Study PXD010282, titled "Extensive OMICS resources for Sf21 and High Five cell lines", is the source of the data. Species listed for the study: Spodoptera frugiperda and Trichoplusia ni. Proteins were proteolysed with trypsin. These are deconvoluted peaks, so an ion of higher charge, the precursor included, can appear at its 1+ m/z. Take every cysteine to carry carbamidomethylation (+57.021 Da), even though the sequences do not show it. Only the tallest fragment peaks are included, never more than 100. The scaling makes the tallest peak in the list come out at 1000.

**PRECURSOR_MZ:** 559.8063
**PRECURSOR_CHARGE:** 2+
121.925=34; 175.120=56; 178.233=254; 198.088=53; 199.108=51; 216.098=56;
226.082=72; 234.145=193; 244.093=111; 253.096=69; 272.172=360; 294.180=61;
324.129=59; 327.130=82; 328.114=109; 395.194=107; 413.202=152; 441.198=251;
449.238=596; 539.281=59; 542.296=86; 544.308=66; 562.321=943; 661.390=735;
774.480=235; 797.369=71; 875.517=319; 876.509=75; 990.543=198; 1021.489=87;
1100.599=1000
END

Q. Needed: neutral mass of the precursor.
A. It is 1117.598 Da, since (m/z − 1.00728) × 2 gives that value.

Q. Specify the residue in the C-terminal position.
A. Lysine [K].

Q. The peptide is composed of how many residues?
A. 10 amino acid residues.

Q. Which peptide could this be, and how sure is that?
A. QDTLVLSQSK (confidence 0.99)

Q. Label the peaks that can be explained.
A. a2 at 216.098, b2-H2O at 226.082, y2 at 234.145, b2 at 244.093, b3-H2O at 327.130, b3-NH3 at 328.114, b4-NH3 at 441.198, y4 at 449.238, b5-H2O at 539.281, y5-H2O at 544.308, y5 at 562.321, y6 at 661.390, y7 at 774.480, y8 at 875.517, y9 at 990.543

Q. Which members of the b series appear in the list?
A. b2.

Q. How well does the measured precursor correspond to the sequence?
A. Computed m/z 559.8062, giving +0.1 ppm error.

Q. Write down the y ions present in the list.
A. y2, y4, y5, y6, y7, y8 and y9.

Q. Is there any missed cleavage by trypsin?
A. No, none.